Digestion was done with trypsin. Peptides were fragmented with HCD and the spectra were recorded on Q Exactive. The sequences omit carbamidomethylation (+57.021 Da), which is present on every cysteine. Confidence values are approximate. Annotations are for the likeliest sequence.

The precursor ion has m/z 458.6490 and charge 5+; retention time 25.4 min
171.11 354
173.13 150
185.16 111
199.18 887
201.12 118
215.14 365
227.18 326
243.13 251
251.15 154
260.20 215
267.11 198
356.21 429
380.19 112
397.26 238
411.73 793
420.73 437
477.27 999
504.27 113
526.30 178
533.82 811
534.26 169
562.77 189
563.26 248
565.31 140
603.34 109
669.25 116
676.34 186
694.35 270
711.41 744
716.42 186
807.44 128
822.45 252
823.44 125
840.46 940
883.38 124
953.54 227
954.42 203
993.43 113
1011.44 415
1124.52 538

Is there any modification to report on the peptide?
Nope.

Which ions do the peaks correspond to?
171.11 [b(2)], 199.18 [II-CO internal], 215.14 [TL internal], 227.18 [II internal], 243.13 [IE internal], 251.15 [LH internal], 260.20 [y(2)], 267.11 [HE internal], 356.21 [y(6)^2], 380.19 [LHE internal], 397.26 [y(3)], 411.73 [y(7)-H2O^2], 420.73 [y(7)^2], 477.27 [y(8)^2], 526.30 [y(4)], 533.82 [y(9)^2], 534.26 [b(10)^2], 562.77 [b(11)^2], 563.26 [b(11)^2 13C], 711.41 [y(6)], 822.45 [y(7)-H2O], 823.44 [b(8)], 840.46 [y(7)], 953.54 [y(8)], 1124.52 [b(11)]

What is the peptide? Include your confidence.
LGATLHETEDGVIIEGKEHLK - almost certain

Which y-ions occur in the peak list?
y2, y3, y4, y6, y7, y8 and y9.

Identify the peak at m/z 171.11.
The ion b(2) gives the peak at m/z 171.11; it corresponds to the first 2 residues (LG), charge 1+.